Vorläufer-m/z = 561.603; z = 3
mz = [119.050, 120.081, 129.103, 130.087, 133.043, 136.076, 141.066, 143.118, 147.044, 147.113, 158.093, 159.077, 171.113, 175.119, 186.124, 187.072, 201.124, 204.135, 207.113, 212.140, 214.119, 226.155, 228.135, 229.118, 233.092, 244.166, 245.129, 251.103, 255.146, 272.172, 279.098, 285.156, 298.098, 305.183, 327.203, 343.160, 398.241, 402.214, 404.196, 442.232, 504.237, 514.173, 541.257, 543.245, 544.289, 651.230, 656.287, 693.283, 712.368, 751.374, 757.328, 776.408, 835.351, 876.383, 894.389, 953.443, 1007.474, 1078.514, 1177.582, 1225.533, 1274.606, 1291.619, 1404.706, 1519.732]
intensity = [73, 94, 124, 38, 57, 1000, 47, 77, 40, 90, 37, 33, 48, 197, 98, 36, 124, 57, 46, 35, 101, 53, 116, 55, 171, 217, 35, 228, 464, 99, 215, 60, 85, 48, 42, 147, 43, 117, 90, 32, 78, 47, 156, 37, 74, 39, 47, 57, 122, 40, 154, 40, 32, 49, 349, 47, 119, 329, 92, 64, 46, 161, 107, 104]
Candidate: YDINVALHTDHC[+57.0215]PK
Confidence: 99%
Mods: carbamidomethylation on C12 | Calculated monoisotopic mass: 1681.7882 Da | Intensity explained: 70% | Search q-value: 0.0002 | Source protein: Fructose-bisphosphate aldolase (fba2, A0ABY3Z4Z8) | Species: Streptomyces rimosus
Fragment ions:
* 147.11 = y1
* 244.17 = y2
* 404.20 = y3
* 541.26 = y4
* 656.29 = y5
* 757.33 = y6
* 894.39 = y7
* 1007.47 = y8
* 504.24 = y8++
* 1078.51 = y9
* 1177.58 = y10
* 1291.62 = y11
* 1404.71 = y12
* 1519.73 = y13
* 279.10 = b2
* 129.10 = y1-H2O
* 130.09 = y1-NH3
* 226.16 = y2-H2O
* 876.38 = y7-H2O
* 1274.61 = y11-NH3
* 751.37 = y13-H2O++
* 251.10 = a2
* 143.12 = internal VA-CO
* 171.11 = internal VA
* 186.12 = internal NV-CO
* 201.12 = internal DI-CO
* 214.12 = internal NV
* 228.14 = internal IN
* 229.12 = internal DI
* 285.16 = internal NVA
* 298.10 = internal HC[+57.0215]
* 327.20 = internal INV
* 343.16 = internal DIN
* 398.24 = internal INVA
* 442.23 = internal DINV
* 514.17 = internal TDHC[+57.0215]
* 133.04 = Imm-C(cam)
* 136.08 = Imm-Y

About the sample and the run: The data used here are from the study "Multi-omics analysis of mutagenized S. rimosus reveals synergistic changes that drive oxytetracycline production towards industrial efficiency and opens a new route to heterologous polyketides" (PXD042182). Organism(s): Streptomyces rimosus subsp. rimosus. The sample was digested using trypsin. Data were collected on Q Exactive HF. Fragment peaks have been charge-reduced to 1+ wherever their charge could be determined.